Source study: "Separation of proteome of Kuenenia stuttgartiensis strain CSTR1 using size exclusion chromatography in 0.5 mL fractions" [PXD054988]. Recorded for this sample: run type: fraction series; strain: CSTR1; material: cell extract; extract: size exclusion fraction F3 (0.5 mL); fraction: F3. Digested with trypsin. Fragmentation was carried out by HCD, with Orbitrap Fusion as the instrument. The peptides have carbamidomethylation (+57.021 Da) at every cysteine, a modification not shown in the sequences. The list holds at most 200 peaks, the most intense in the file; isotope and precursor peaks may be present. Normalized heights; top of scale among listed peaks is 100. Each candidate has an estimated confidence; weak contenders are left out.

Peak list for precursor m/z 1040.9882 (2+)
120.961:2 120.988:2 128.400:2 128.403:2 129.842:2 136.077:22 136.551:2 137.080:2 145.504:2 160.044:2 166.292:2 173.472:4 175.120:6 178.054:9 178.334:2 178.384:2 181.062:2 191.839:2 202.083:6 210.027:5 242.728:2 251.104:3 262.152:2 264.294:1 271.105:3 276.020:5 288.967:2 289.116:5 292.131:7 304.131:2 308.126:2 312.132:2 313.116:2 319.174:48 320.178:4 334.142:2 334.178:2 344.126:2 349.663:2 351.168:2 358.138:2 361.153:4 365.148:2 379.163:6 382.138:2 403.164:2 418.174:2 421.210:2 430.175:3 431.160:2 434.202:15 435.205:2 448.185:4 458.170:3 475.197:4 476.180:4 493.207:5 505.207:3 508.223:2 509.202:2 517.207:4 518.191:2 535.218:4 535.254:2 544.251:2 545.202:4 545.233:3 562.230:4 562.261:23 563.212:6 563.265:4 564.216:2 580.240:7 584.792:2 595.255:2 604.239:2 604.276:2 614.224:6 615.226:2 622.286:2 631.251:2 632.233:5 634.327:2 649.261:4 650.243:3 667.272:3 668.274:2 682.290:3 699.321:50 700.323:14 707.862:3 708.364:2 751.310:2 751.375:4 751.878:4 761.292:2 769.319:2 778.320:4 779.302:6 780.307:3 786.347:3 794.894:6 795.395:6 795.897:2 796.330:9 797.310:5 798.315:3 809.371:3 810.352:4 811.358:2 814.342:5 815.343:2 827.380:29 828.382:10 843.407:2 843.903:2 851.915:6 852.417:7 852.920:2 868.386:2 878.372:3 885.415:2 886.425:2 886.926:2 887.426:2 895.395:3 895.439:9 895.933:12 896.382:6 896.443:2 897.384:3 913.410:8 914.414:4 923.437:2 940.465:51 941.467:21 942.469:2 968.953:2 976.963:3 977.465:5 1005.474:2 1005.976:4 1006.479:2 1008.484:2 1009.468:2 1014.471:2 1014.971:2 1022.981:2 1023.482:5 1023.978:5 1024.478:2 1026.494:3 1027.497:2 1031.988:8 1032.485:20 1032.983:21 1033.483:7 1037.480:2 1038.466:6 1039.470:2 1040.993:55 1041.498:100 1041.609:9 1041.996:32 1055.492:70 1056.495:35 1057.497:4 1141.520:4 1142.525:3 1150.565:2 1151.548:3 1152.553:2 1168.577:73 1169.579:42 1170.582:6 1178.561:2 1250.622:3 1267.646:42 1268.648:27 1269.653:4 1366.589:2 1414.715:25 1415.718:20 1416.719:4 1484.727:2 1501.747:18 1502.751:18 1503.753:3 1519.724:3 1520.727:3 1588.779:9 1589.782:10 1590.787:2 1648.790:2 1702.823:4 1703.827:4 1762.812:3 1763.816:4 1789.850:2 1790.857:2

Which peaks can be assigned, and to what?
y1+ at 175.120, y2+ at 262.152, y3+ at 319.174, y4+ at 434.202, y5+ at 562.261, y6+ at 699.321, y7+ at 827.380, y8+ at 940.465, y9+ at 1055.492, y10+ at 1168.577, y10++ at 584.792, y11+ at 1267.646, y11++ at 634.327, y12+ at 1414.715, y12++ at 707.862, y13+ at 1501.747, y13++ at 751.375, y14+ at 1588.779, y14++ at 794.894, y15+ at 1702.823, y15++ at 851.915, y16+ at 1789.850, y16++ at 895.439, y17++ at 976.963, y18++ at 1005.474, b3+ at 292.131, b4+ at 379.163, b5+ at 493.207, b6+ at 580.240, b7+ at 667.272, b8+ at 814.342, b9+ at 913.410, b10+ at 1026.494, b11+ at 1141.520, b14+ at 1519.724, b16+ at 1762.812, y5-H2O+ at 544.251, y5-NH3+ at 545.233, y6-NH3+ at 682.290, y7-H2O+ at 809.371, y7-NH3+ at 810.352, y8-NH3+ at 923.437, y9-H2O+ at 1037.480, y9-NH3+ at 1038.466, y10-H2O+ at 1150.565, y10-NH3+ at 1151.548, y11-NH3+ at 1250.622, y13-NH3+ at 1484.727, y15-NH3++ at 843.407, b4-H2O+ at 361.153, b5-H2O+ at 475.197, b5-NH3+ at 476.180, b6-H2O+ at 562.230, b6-NH3+ at 563.212, b7-H2O+ at 649.261, b7-NH3+ at 650.243, b8-H2O+ at 796.330, b8-NH3+ at 797.310, b9-H2O+ at 895.395, b9-NH3+ at 896.382, b10-H2O+ at 1008.484, b10-NH3+ at 1009.468, a4+ at 351.168, a8+ at 786.347, a9+ at 885.415, prec-H2O++ at 1031.988, prec-NH3++ at 1032.485, prec++ at 1040.993, internal SN at 202.083, internal YS at 251.104, internal SNS-H2O at 271.105, internal SNS at 289.116, internal GYS at 308.126, internal SFV at 334.178, internal YSN at 365.148, internal SSFV at 421.210, Y immonium at 136.077, Y immonium 13C at 137.080, y3+ 13C at 320.178, y4+ 13C at 435.205, y5+ 13C at 563.265, b6-NH3+ 13C at 564.216, b7+ 13C at 668.274, y6+ 13C at 700.323, y12++ 13C at 708.364, y13++ 13C at 751.878, y14++ 13C at 795.395, y14++ 13C2 at 795.897, b8-NH3+ 13C at 798.315, y7-NH3+ 13C at 811.358, b8+ 13C at 815.343, y7+ 13C at 828.382, y15-NH3++ 13C at 843.903, y15++ 13C at 852.417, y15++ 13C2 at 852.920, a9+ 13C at 886.425, a9+ 13C2 at 887.426, y16++ 13C at 895.933, b9-NH3+ 13C at 897.384, b9+ 13C at 914.414, y8+ 13C at 941.467, y8+ 13C2 at 942.469, y17++ 13C at 977.465, y18++ 13C at 1005.976, y18++ 13C2 at 1006.479, b10+ 13C at 1027.497, prec-NH3++ 13C at 1032.983, prec-NH3++ 13C2 at 1033.483, y9-NH3+ 13C at 1039.470, prec++ 13C at 1041.498, prec++ 13C2 at 1041.996, y9+ 13C at 1056.495, y9+ 13C2 at 1057.497, b11+ 13C at 1142.525, y10-NH3+ 13C at 1152.553, y10+ 13C at 1169.579, y10+ 13C2 at 1170.582, y11+ 13C at 1268.648, y11+ 13C2 at 1269.653, y12+ 13C at 1415.718, y12+ 13C2 at 1416.719, y13+ 13C at 1502.751, y13+ 13C2 at 1503.753, b14+ 13C at 1520.727, y14+ 13C at 1589.782, y14+ 13C2 at 1590.787, y15+ 13C at 1703.827, b16+ 13C at 1763.816, y16+ 13C at 1790.857

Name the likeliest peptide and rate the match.
AGYSNSSFVIDLQHQDGSR
Match probability: 0.99

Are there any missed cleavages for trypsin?
Zero missed sites.

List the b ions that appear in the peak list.
b3, b4, b5, b6, b7, b8, b9, b10, b11, b14 and b16.

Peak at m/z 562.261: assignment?
m/z 562.261 is y5+: the last 5 residues (QDGSR), charge 1+.